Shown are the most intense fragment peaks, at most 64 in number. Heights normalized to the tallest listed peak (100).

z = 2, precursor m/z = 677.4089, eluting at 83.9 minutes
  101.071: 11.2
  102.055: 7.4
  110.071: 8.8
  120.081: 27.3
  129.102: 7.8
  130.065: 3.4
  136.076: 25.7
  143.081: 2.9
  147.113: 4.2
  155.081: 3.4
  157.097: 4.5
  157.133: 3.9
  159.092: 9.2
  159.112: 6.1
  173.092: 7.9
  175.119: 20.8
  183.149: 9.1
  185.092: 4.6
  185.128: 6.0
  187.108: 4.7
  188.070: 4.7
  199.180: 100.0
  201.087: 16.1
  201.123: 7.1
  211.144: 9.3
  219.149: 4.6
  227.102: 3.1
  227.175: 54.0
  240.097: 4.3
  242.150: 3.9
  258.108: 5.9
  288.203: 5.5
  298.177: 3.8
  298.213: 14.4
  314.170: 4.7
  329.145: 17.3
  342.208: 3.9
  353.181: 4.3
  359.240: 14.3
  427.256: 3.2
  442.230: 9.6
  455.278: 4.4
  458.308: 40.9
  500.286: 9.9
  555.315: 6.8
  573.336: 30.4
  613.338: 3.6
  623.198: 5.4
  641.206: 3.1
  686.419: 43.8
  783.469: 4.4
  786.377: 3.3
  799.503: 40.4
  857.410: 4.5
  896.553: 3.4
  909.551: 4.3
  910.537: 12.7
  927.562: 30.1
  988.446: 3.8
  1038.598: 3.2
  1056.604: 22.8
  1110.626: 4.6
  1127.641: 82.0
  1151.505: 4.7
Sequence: LIAEQLLDVAIR
Estimated probability: 99%
Alternatives: n/a
Formula: C61H108N16O18
Calculated monoisotopic mass: 1352.8028 Da
Precursor mass error: +0.4 ppm
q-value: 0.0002
Explained peaks: 101.071 is imm Q, 102.055 is imm E, 157.133 is internal IA-CO, 173.092 is internal AE-CO, 175.119 is y1, 185.128 is internal IA, 199.180 is a2, 201.087 is internal AE, 227.175 is b2, 240.097 is internal EQ-H2O, 242.150 is internal QL, 258.108 is internal EQ, 288.203 is y2, 298.213 is b3, 314.170 is internal IAE, 329.145 is internal AEQ, 359.240 is y3, 427.256 is b4, 442.230 is internal IAEQ, 455.278 is y8-H2O++, 458.308 is y4, 555.315 is b5, 573.336 is y5, 686.419 is y6, 799.503 is y7, 909.551 is y8-H2O, 910.537 is y8-NH3, 927.562 is y8, 1038.598 is y9-H2O, 1056.604 is y9, 1127.641 is y10

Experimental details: This sample is of Drosophila melanogaster origin. Digestion was done with trypsin. Instrument used: Q Exactive. Fragmentation used: HCD.